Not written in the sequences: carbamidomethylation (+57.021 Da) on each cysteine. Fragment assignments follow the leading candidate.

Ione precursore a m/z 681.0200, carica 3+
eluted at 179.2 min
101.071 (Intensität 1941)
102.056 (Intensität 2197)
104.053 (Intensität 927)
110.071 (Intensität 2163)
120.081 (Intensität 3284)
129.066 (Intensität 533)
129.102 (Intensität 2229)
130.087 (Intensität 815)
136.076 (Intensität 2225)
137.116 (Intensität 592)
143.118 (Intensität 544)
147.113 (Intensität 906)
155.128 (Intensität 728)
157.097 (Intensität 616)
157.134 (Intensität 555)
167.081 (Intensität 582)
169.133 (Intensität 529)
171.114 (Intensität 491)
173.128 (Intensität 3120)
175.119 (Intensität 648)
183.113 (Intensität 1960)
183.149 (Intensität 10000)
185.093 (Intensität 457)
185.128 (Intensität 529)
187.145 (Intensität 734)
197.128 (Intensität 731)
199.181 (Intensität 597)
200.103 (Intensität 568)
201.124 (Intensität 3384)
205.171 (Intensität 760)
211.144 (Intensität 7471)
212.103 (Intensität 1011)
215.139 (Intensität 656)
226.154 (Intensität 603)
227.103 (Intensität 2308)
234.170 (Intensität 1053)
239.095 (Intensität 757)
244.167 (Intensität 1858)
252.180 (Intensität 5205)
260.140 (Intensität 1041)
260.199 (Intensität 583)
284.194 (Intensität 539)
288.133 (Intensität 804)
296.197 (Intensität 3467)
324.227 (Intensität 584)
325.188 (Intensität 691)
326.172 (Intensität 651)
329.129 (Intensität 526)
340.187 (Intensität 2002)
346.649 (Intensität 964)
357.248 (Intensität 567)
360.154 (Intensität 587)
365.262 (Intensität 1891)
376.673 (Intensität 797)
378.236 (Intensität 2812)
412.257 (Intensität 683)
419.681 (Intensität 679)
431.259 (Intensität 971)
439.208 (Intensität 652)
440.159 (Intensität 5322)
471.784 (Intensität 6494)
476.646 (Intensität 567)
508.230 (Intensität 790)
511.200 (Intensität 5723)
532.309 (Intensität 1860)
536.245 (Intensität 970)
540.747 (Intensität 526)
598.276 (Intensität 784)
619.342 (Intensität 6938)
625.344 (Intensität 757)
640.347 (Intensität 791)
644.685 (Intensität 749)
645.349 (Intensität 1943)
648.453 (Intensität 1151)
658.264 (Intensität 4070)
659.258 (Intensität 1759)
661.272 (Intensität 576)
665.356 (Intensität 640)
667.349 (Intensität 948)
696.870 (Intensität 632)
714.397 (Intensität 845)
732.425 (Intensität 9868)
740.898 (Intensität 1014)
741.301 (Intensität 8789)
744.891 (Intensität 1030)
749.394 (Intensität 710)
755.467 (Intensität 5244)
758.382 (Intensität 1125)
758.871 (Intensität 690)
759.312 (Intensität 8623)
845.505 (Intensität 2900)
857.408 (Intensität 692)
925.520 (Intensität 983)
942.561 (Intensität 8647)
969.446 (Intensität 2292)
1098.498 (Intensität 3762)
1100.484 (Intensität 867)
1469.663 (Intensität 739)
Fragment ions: y7 at 732.43 | y9 at 942.56 | y6 at 619.34 | y9^2 at 471.78 | imm. F at 120.08 | y8 at 845.51 | y1-H2O at 129.10 | imm. E at 102.06 | imm. H at 110.07 | internal-PLE at 340.19 | y5 at 532.31 | b5 at 659.26 | y4 at 431.26 | imm. M at 104.05 | y1 at 147.11 | y1-NH3 at 130.09 | internal-STGN at 360.15 | internal-PLL at 324.23 | y2 at 260.20
Assignment: [Carbamyl]-MEHAFTPLEPLLSTGNLK, probability 0.99
Modified residues: carbamylation on the N-terminus
Calculated mass: 2040.0350 Da
Precursor error: +1.5 ppm
Share of listed intensity explained: 29%
Bonds covered: 9 of 17
Protein: Thiamine pyrophosphokinase 1 (TPK1, Q9H3S4)
Protein positions: 1-18
Residues whose order the peaks leave open: M1-F5, T6-E9, G15-N16

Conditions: Species: Homo sapiens. Experimental condition: material: prostate tissue, formalin-fixed paraffin-embedded; method: Super-SILAC spike-in standard, SAX fractionation, Q Exactive; extract: whole cell protein extract, FASP digest. The digestion used trypsin. Precursor fragmentation: HCD.